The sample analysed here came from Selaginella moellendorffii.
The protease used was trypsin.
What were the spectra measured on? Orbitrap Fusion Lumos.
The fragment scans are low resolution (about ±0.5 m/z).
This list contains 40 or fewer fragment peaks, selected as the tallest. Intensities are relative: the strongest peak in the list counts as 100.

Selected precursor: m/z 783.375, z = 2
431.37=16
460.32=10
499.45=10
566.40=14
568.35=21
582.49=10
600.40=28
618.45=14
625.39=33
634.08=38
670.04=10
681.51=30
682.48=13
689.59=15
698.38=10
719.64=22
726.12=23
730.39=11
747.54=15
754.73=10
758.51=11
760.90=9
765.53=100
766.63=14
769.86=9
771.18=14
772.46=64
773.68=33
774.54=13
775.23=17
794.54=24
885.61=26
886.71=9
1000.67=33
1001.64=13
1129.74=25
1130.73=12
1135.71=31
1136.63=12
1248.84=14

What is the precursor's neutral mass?
Result 1564.735 Da; calc: (m/z − 1.00728) × 2.

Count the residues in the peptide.
The peptide has 14 residues.

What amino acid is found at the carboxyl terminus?
Lysine, K.

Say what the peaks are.
y4	431.37
y7	772.46
y8	885.61
y9	1000.67
y10	1129.74
y11^2+	634.08
b5	566.40
b6	681.51
b7	794.54
b10	1135.71
b11 or y11-18	1248.84
b6 M+1	682.48
y8 M+1	886.71
y9 M+1	1001.64
y10 M+1	1130.73
b10 M+1	1136.63

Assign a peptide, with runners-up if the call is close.
GIEHEDLPEDLGNK [very strong]

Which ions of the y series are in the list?
y4, y7, y8, y9, y10 and y11.